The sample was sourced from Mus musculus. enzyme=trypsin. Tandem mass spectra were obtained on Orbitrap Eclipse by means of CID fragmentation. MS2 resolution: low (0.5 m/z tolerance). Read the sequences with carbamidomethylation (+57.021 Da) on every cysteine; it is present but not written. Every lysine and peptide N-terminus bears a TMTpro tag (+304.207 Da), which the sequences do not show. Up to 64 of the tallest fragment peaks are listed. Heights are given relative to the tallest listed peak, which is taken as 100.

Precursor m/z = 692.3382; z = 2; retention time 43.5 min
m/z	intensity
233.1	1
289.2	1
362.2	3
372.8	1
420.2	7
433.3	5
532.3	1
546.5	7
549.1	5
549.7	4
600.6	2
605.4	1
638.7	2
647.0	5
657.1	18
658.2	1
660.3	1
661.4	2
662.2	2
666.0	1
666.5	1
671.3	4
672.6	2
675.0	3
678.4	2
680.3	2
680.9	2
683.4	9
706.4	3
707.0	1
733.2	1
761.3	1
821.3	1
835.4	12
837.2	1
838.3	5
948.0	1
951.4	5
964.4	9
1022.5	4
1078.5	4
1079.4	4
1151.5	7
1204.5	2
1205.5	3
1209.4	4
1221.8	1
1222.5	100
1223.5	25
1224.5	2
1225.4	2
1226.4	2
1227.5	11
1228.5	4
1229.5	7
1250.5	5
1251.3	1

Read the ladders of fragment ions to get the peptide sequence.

Given a precursor m/z of 692.3382 and a charge of 2+, the neutral mass equals 1382.662 Da.

Here is the y series, read from the C-terminus and starting from water plus a proton (19.018):
y? 420.2: +401.2 = residues left unassigned
y? 549.1: +128.9 = E
y? 838.3: +289.2 = a mass that would fit C(+57.02) + E
y? 951.4: +113.1 = L/I
y? 1022.5: +71.1 = A
From the last y ion up to MH+: 361.2 = G with the terminal +304.21

Stepping through the b ions from the N-terminus, beginning from a proton (1.007):
b1 362.2: +361.2 = G with the terminal +304.21
b2 433.3: +71.1 = A
b3 546.5: +113.2 = L/I
b4 706.4: +159.9 = C(+57.02)
b5 835.4: +129.0 = E
b6 964.4: +129.0 = E
b7 1078.5: +114.1 = N
b8 1209.4: +130.9 = M
Last b ion to whole peptide (MH+, less water): 156.3 = R

The matching sequence is GALCEENMR, which has a calculated mass of 1382.661 Da. Caveat: nothing in these steps tells L from I.

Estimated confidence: 99%
Explained peaks:
* 835.4 = b5
* 964.4 = b6
* 683.4 = precursor-H2O++
* 546.5 = b3
* 420.2 = y3
* 838.3 = y6
* 433.3 = b2
* 549.1 = y4
* 951.4 = y7
* 1078.5 = b7
* 1022.5 = y8
* 1209.4 = b8
* 706.4 = b4
* 362.2 = b1